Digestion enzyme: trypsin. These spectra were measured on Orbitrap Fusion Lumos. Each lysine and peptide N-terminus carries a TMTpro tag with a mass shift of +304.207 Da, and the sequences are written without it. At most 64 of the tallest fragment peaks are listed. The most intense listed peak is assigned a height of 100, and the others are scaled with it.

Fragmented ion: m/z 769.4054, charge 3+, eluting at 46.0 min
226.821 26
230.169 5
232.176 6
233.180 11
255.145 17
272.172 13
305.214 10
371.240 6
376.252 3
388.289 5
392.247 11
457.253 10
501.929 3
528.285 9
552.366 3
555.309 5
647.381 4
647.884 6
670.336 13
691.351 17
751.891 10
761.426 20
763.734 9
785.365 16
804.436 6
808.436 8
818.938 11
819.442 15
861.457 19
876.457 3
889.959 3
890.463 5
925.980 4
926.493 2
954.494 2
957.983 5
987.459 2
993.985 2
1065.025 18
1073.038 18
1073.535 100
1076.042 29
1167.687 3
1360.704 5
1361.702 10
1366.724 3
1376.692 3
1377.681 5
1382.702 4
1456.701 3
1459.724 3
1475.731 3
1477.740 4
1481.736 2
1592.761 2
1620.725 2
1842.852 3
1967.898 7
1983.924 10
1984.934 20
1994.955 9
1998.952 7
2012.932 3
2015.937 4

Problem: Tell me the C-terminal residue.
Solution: R, that is, arginine.

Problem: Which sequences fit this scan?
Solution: {"SYDDNNKGIYAGQPR": "secure, 99%"}

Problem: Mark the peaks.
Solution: 255.145 is y2-NH3 | 272.172 is y2 | 305.214 is tag ion | 392.247 is b1 | 457.253 is y4 | 528.285 is y5 | 555.309 is b2 | 647.381 is y9 2+ | 647.884 is y9 2+ isotope | 670.336 is b3 | 691.351 is y6 | 751.891 is b8 2+ | 761.426 is y11 2+ | 763.734 is precursor-NH3 3+ | 785.365 is b4 | 804.436 is y7 | 808.436 is b9 2+ | 818.938 is y12 2+ | 819.442 is y12 2+ isotope | 861.457 is y8 | 876.457 is y13 2+ | 889.959 is b10 2+ | 890.463 is b10 2+ isotope | 957.983 is y14 2+

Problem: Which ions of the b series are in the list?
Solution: b1, b2, b3, b4, b8, b9 and b10.

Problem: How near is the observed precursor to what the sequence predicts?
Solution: The theoretical m/z is 769.4055, which gives an error of -0.2 ppm.

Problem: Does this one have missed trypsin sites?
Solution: The count is 1, after K7.

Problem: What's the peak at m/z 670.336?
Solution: m/z 670.336 is labelled b3, which refers to the first 3 residues (SYD), charge 1+.